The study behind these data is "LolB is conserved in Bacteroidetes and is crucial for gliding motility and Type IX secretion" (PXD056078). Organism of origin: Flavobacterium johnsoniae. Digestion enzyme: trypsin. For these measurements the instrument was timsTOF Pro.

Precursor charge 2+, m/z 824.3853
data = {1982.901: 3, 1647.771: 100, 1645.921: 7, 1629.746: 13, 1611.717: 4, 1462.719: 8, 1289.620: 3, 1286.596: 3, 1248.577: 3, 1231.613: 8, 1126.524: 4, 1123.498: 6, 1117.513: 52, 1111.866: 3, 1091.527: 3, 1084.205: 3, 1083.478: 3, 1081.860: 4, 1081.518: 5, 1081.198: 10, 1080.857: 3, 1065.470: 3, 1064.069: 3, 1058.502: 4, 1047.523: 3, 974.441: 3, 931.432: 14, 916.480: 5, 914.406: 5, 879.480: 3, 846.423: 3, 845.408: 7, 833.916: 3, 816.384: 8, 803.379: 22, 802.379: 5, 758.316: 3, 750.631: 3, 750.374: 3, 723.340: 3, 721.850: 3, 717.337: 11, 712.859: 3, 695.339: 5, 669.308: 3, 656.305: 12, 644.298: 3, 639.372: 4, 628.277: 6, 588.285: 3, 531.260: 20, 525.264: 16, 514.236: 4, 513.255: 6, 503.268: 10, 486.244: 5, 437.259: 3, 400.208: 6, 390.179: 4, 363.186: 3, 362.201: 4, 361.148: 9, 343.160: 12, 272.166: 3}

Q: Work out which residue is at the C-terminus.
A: K (lysine).

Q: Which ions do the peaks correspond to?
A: 1647.771 = parent; 1117.513 = y9; 803.379 = y7; 531.260 = b6; 525.264 = y5; 931.432 = y8; 656.305 = y6; 717.337 = b7; 361.148 = b4; 845.408 = b8; 1123.498 = b10; 513.255 = b6-H2O; 914.406 = y8-NH3; 362.201 = y4; 721.850 = y13-NH3 2+; 974.441 = b9-H2O

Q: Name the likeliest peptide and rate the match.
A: MGATGLWQFMYGTGK, 0.99

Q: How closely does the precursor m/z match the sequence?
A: Calculated m/z: 824.3865; error: -1.5 ppm.

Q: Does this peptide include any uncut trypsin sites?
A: Missed sites: 0.

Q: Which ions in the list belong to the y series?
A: y4, y5, y6, y7, y8 and y9.